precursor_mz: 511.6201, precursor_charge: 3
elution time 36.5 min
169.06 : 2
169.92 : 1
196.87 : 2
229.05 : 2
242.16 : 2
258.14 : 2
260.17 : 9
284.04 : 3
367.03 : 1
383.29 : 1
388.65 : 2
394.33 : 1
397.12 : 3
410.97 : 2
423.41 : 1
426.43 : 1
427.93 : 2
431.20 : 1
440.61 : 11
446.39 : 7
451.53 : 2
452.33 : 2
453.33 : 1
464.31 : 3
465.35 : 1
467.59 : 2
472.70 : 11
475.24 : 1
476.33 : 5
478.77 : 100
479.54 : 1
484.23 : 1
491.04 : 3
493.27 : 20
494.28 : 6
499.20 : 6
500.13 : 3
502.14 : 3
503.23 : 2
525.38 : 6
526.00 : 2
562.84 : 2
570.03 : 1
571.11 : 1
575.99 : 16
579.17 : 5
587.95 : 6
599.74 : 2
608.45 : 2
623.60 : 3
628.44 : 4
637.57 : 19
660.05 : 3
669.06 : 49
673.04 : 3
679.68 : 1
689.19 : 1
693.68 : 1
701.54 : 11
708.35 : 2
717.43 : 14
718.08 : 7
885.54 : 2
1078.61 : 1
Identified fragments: y(2) +IK = 260.17, y(4) +LE = 502.14, y(10)++ = 525.38, y(11)++ +T = 575.99, y(12)++ +W = 669.06, y(12)+++ = 446.39, y(13)++ +P = 717.43, y(13)+++ = 478.77, b(12)++ = 637.57, y(2)-H2O = 242.16, y(12)-H2O++ = 660.05, y(13)-H2O++ = 708.35, y(13)-H2O+++ = 472.70, b(12)-H2O++ = 628.44, y(12)-H2O+++ or y(12)-NH3+++ = 440.61
Candidates: {"VPWTFGGGTKLEIK": "near certain, 99%"}
Elemental formula: C73H113N17O19
Calculated monoisotopic mass: 1531.8399 Da
Share of listed intensity explained: 65%
Backbone bonds with an ion: 6 of 13
Observed mass: 1531.838 Da
Order not fixed by the main ion series: F5-K10, L11-E12, I13-K14

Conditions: The proteins underwent trypsin digestion. The mass spectrometer used for acquisition was LTQ Orbitrap. Expect fragment mass errors of up to 0.5 m/z.